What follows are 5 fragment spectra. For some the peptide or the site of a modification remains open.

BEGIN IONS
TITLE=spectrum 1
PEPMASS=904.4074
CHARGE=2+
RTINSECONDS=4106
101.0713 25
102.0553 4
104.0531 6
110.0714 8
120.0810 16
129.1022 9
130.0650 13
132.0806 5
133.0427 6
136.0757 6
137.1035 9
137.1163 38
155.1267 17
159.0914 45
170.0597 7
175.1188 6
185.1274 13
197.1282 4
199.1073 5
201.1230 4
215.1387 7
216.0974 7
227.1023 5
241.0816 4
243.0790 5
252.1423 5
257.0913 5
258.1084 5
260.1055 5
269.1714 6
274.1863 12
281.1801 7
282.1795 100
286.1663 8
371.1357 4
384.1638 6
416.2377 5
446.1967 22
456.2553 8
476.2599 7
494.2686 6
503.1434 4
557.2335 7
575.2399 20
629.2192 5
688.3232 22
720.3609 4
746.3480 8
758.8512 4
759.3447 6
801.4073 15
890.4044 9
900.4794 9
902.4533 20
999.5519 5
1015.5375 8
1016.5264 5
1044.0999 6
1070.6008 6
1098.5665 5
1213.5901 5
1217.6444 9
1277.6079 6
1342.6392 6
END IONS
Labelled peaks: y1 at 155.1267, y2 at 286.1663, y3 at 446.1967, y4 at 575.2399, y5 at 688.3232, y6 at 801.4073, y7 at 902.4533, y8 at 1015.5375, y10 at 1277.6079, y1-H2O at 137.1163, y4-H2O at 557.2335, y11-CH4SO at 1342.6392, y12-H2O 2+ at 758.8512, y12-NH3 2+ at 759.3447, b3-H2O at 384.1638, b5-NH3 at 629.2192, imm(Q) at 101.0713, imm(E) at 102.0553, imm(M) at 104.0531, imm(C(cam)) at 133.0427, imm(W) at 159.0914
Peptide call: WSQEDM(ox)LTLLEC(cam)MK(+8) (99%)

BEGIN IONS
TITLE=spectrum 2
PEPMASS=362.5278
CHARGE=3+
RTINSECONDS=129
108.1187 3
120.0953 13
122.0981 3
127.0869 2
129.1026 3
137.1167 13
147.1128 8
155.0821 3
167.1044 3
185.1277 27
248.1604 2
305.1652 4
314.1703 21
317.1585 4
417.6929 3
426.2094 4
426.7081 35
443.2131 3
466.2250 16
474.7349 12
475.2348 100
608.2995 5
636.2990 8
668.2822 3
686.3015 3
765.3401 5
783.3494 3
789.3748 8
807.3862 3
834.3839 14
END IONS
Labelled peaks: y1 at 185.1277, y2 at 314.1703, y3 at 443.2131, y4 2+ at 305.1652, y7 2+ at 426.7081, y8 2+ at 475.2348, y8 3+ at 317.1585, y8-H2O 2+ at 466.2250, internal PG-CO at 127.0869, internal PG at 155.0821, internal PGGER(+10)E at 636.2990
Peptide call: K(+8)PGGER(+10)EER(+10) (99%)

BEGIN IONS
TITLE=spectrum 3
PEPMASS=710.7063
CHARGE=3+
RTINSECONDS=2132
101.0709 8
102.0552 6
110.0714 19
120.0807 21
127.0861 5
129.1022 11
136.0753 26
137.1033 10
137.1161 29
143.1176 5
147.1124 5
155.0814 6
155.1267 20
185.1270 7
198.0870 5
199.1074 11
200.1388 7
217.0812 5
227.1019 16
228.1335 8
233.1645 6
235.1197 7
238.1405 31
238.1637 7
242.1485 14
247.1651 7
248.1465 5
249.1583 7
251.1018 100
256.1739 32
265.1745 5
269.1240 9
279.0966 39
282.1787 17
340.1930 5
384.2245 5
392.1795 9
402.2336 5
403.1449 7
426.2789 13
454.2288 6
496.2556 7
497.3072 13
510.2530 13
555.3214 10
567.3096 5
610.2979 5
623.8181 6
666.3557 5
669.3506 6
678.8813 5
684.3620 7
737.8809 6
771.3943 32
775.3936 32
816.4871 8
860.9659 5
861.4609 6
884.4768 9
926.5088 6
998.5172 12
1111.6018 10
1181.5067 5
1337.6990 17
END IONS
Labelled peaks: y1 at 155.1267, y2 at 256.1739, y4 at 426.2789, y5 at 555.3214, y6 at 684.3620, y7 at 771.3943, y8 at 884.4768, y9 at 998.5172, y10 at 1111.6018, y12 at 1337.6990, y12 2+ at 669.3506, y13 2+ at 737.8809, y16 2+ at 926.5088, b2 at 279.0966, b3 at 392.1795, b8 2+ at 510.2530, b10 2+ at 623.8181, y1-H2O at 137.1161, y2-H2O at 238.1637, y6-H2O at 666.3557, y15-H2O 2+ at 860.9659, b6-H2O at 775.3936, a2 at 251.1018, internal PE-CO at 199.1074, internal LN-CO at 200.1388, internal SE at 217.0812, internal PE at 227.1019, internal LN at 228.1335, internal HP at 235.1197, internal IQ at 242.1485, internal QK(+8) at 265.1745, internal QK(+8)H at 402.2336, internal SEEG at 403.1449, internal PELN at 454.2288, internal PELNI at 567.3096, imm(Q) at 101.0709, imm(E) at 102.0552, imm(H) at 110.0714, imm(Y) at 136.0753, y15-H2O 2+ isotope at 861.4609
Peptide call: DYIQK(+8)HPELNISEEGITK(+8) (99%)

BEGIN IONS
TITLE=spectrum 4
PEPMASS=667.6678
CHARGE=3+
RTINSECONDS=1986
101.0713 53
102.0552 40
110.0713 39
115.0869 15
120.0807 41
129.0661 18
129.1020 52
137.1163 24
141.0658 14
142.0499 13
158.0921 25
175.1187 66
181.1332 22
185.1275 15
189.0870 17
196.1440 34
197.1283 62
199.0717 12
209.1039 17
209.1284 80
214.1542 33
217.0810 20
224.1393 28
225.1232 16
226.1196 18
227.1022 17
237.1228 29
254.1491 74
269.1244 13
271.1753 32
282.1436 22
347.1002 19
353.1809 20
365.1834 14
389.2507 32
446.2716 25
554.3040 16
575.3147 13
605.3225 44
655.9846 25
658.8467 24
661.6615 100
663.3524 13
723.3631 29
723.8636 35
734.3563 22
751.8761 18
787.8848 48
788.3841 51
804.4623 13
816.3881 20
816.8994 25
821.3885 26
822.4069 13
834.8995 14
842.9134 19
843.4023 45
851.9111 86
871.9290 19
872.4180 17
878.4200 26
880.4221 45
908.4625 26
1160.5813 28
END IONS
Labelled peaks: y1 at 175.1187, y3 at 389.2507, y5 at 605.3225, y6 at 734.3563, y7 at 821.3885, y10 at 1160.5813, y11 2+ at 658.8467, y12 2+ at 723.3631, y13 2+ at 816.3881, y14 2+ at 880.4221, y1-NH3 at 158.0921, y14-NH3 2+ at 871.9290, b2-H2O at 224.1393, b2-NH3 at 225.1232, b3-NH3 at 353.1809, a1 at 101.0713, a2 at 214.1542, prec-H2O 3+ at 661.6615, imm(E) at 102.0552, y12 2+ isotope at 723.8636
Peptide call: QLQE(cam)ERPELSESELTR (45%) or QLQEE(cam)RPELSESELTR (40%)
The site of the modification is ambiguous.

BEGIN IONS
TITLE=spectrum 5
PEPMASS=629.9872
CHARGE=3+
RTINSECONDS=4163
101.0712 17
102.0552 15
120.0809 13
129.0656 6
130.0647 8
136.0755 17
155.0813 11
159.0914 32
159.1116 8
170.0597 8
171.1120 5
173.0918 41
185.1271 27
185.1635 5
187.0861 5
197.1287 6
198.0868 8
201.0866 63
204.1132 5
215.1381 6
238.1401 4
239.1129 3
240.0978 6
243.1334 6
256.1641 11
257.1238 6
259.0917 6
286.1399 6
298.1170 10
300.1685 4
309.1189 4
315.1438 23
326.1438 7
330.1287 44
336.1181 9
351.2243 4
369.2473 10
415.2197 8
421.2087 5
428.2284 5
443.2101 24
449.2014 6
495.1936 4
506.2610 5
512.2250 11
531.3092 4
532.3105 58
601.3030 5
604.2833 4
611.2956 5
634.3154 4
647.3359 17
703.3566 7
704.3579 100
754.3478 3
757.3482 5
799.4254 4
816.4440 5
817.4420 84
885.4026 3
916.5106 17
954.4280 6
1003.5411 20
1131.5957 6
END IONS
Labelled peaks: y1 at 185.1271, y2 at 256.1641, y3 at 369.2473, y4 at 532.3105, y5 at 647.3359, y6 at 704.3579, y7 at 817.4420, y8 at 916.5106, y9 at 1003.5411, y10 at 1131.5957, b2 at 201.0866, b3 at 330.1287, b4 at 443.2101, b6 at 757.3482, b7 at 885.4026, y7-H2O at 799.4254, b8-H2O at 954.4280, a2 at 173.0918, a4 at 415.2197, internal IG at 171.1120, internal EI-CO at 215.1381, internal EI at 243.1334, internal QQ at 257.1238, internal EE at 259.0917, internal IGD at 286.1399, internal IW at 300.1685, internal WQ at 315.1438, internal GDY at 336.1181, internal IWQ at 428.2284, internal IGDY at 449.2014, imm(Q) at 101.0712, imm(E) at 102.0552, imm(Y) at 136.0755, imm(W) at 159.0914
Peptide call: AEEIWQQSVIGDYLAR(+10) (99%)

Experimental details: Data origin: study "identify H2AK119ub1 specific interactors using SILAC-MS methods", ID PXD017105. The sample originates from Homo sapiens. Digest: trypsin. Measured on Q Exactive (HCD).